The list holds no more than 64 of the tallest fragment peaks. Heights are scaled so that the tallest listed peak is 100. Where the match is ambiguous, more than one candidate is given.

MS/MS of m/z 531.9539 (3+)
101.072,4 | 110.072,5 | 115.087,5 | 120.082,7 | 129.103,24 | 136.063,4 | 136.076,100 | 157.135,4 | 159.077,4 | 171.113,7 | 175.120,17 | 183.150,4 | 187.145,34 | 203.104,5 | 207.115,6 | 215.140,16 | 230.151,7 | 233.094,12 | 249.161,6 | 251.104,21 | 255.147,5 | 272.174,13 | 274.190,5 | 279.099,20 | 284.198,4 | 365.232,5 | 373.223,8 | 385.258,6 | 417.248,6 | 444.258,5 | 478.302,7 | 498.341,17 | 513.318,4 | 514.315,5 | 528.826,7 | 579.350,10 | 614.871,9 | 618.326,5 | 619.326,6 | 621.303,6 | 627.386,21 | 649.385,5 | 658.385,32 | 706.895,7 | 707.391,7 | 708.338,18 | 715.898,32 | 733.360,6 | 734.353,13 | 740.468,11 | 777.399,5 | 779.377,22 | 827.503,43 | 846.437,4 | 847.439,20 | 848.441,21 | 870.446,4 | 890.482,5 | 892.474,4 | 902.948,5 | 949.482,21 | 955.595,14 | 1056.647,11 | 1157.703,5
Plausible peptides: {"YDSATTKSIELLPR": "highly likely"}
PTMs: none | Elemental formula: C70H116N18O24 | Error: -0.7 ppm | Bond coverage: 13 of 13 | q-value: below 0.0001 | Order not shown by the fragments: none
Explained peaks: y1 = 175.120, y2 = 272.174, y3 = 385.258, y4 = 498.341, y5 = 627.386, y6 = 740.468, y7 = 827.503, y8 = 955.595, y8++ = 478.302, y9 = 1056.647, y9++ = 528.826, y10 = 1157.703, y10++ = 579.350, y11++ = 614.871, y12++ = 658.385, y13++ = 715.898, b2 = 279.099, y2-NH3 = 255.147, y12-H2O++ = 649.385, y13-H2O++ = 706.895, y13-NH3++ = 707.391, a2 = 251.104, internal SA = 159.077, internal TT = 203.104, internal TK = 230.151, imm. Y = 136.076

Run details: Source species: Desulfofundulus sp. TPOSR. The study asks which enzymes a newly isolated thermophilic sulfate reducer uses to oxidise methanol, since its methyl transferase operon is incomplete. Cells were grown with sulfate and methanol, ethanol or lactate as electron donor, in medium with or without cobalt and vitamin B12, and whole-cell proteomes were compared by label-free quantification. Sample details: strain: TPOSR (DSM 110707); genome: GCF_011393055.1; material: cells; treatment: lactate (20 mM) as electron donor; time: mid-exponential phase. Peptides were generated by digestion with trypsin. Acquisition details: instrument Orbitrap Exploris 480, fragmentation HCD.